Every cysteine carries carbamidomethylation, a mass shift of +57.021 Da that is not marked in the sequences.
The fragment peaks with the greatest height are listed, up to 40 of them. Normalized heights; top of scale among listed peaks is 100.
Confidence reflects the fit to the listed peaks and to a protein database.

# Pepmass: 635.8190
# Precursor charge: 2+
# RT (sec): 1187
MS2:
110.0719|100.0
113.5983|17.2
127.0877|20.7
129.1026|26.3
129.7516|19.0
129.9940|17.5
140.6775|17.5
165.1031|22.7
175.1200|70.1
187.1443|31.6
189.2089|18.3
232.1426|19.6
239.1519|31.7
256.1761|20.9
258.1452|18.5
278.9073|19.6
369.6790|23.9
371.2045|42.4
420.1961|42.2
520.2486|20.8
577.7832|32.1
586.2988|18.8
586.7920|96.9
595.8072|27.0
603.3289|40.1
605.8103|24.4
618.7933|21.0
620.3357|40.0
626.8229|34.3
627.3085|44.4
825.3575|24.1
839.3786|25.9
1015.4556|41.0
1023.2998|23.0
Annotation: [(175.1200, "y1 +R"), (232.1426, "y2 +G"), (1015.4556, "y9"), (256.1761, "b2 +VR"), (371.2045, "b3 +D"), (839.3786, "b7"), (420.1961, "b7 2+"), (520.2486, "b9 2+ +VT"), (577.7832, "y10-NH3 2+"), (239.1519, "b2-NH3"), (626.8229, "parent-H2O 2+"), (627.3085, "parent-NH3 2+"), (258.1452, "internal VTG"), (110.0719, "imm. H")]
Best hit: VRDEMAHVTGR [95%]
Modifications: none
Chemical formula: C51H87N19O17S
Calculated mass: 1269.6248 Da
Precursor mass error: -1.1 ppm
Explained intensity: 50%
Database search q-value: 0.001
Protein: Protein argonaute-3 (AGO3, Q9H9G7)
Residues: 402-412
Observed mass: 1269.623 Da
Order not shown by the fragments: V1-R2, E4-H7, V8-T9

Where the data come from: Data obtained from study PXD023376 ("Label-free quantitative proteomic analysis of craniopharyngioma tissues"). The sample was obtained from Homo sapiens. The sample: material: tumor tissue; clinical group: adamantinomatous craniopharyngioma. Peptides were produced with trypsin as the protease. Fragment spectra were generated by HCD and measured on Q Exactive Plus.